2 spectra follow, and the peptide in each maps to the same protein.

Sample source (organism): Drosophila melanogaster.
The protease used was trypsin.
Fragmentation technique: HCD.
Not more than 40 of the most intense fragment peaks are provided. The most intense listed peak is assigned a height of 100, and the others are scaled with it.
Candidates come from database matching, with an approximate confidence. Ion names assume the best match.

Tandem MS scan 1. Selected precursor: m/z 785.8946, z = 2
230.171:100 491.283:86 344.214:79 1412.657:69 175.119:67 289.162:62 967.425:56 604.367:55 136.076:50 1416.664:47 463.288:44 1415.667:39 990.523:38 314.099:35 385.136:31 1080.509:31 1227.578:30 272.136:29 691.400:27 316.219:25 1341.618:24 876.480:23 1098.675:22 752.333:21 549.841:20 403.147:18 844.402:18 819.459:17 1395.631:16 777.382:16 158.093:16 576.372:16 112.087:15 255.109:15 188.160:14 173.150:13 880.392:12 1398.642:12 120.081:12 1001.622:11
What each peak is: y1 175.119, y2 289.162, y6 752.333, y7 880.392, y8 967.425, y9 1080.509, y10 1227.578, b1 344.214, b2 491.283, b3 604.367, b4 691.400, b5 819.459, b6 876.480, b7 990.523, y1-NH3 158.093, y2-NH3 272.136, a1 316.219, a2 463.288, a3 576.372, parent-NH3++ 777.382, imm R-NH3 112.087, imm F 120.081, imm Y 136.076, intact tag 230.171
Ranked matches:
- [+229.1629]-NFISQGNYENR (prob. 99%)

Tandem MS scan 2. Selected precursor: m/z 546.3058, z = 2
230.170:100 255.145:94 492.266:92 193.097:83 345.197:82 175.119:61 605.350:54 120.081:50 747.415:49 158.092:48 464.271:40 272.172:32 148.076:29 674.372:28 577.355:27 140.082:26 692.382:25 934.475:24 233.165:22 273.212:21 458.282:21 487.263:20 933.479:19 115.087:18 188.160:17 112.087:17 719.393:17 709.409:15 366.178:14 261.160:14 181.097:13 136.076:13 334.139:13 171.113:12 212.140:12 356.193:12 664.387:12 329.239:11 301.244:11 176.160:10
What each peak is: y1 175.119, y2 272.172, y4 487.263, y6 747.415, b1 345.197, b2 492.266, b3 605.350, b4 692.382, y1-NH3 158.092, y2-NH3 255.145, b4-H2O 674.372, a2 464.271, a3 577.355, a4 664.387, int FI-CO 233.165, int FI 261.160, imm R-NH3 112.087, imm F 120.081, intact tag 230.170
Ranked matches:
- [+229.1629]-DFISQPR (prob. 99%)

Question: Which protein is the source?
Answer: V-type proton ATPase subunit B (Vha55, P31409).

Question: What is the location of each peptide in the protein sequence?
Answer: DFISQPR (17-23), NFISQGNYENR (441-451).

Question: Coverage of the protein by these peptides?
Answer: They cover 4% of the protein, 18 of its 490 residues.